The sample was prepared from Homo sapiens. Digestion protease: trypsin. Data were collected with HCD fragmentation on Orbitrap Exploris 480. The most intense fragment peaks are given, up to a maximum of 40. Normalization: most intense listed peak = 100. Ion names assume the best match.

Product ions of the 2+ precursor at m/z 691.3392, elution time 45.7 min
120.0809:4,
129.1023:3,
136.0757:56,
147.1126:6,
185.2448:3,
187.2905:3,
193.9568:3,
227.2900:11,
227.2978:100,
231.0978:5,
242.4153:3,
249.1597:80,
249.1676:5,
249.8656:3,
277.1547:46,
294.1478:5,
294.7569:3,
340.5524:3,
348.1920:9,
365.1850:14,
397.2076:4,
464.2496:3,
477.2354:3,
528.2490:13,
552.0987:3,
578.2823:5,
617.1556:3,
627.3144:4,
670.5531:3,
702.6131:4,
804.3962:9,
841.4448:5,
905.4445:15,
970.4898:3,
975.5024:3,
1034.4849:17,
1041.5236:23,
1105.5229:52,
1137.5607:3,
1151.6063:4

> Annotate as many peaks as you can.
147.1126 y1 +K, 294.1478 y2 +M(ox), 365.1850 y3 +A, 528.2490 y4 +Y, 804.3962 y6 +LY, 905.4445 y7 +T, 1034.4849 y8 +E, 1105.5229 y9 +A, 277.1547 b2 +YL, 348.1920 b3 +A, 477.2354 b4 +E, 578.2823 b5 +T, 129.1023 y1-H2O, 464.2496 y4-CH4SO, 627.3144 y5-CH4SO, 841.4448 y7-CH4SO, 970.4898 y8-CH4SO, 1041.5236 y9-CH4SO, 249.1597 a2, 231.0978 internal ET, 136.0757 immonium Y

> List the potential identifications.
YLAETLYYAM(ox)K
P(correct): 99%

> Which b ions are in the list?
b2, b3, b4 and b5.